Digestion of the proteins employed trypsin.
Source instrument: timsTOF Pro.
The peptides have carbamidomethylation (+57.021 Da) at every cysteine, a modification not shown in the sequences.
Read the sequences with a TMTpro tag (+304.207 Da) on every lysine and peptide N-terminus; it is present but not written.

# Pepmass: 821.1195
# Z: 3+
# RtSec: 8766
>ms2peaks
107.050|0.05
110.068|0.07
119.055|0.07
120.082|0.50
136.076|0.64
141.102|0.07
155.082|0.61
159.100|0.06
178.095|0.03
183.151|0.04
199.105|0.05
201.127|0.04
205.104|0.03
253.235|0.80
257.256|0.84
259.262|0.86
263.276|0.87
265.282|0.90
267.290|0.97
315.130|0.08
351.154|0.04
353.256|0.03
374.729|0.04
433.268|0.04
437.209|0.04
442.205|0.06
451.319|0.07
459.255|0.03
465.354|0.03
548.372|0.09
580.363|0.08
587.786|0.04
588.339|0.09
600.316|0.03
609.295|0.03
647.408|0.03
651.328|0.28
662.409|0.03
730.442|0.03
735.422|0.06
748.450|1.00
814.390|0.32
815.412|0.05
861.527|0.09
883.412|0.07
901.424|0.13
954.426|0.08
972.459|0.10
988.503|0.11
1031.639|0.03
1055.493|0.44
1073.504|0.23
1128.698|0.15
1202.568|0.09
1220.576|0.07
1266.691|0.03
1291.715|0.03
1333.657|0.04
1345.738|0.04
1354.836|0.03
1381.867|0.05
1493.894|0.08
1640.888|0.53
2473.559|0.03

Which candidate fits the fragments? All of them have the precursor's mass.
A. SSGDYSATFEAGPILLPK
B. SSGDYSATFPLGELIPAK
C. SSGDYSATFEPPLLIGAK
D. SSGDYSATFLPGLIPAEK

Candidate D. The b and y ion matches total 8 for A, 8 for B, 7 for C and 14 for D.

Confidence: 99%
Fragment annotation:
  120.082 imm F
  136.076 imm Y
  374.729 y4^2
  451.319 y1
  580.363 y2
  651.328 b4
  730.442 y4-H2O
  748.450 y4
  814.390 b5
  861.527 y5
  883.412 b6-H2O
  901.424 b6
  972.459 b7
  1031.639 y7
  1055.493 b8-H2O
  1073.504 b8
  1128.698 y8
  1202.568 b9-H2O
  1220.576 b9
  1333.657 b10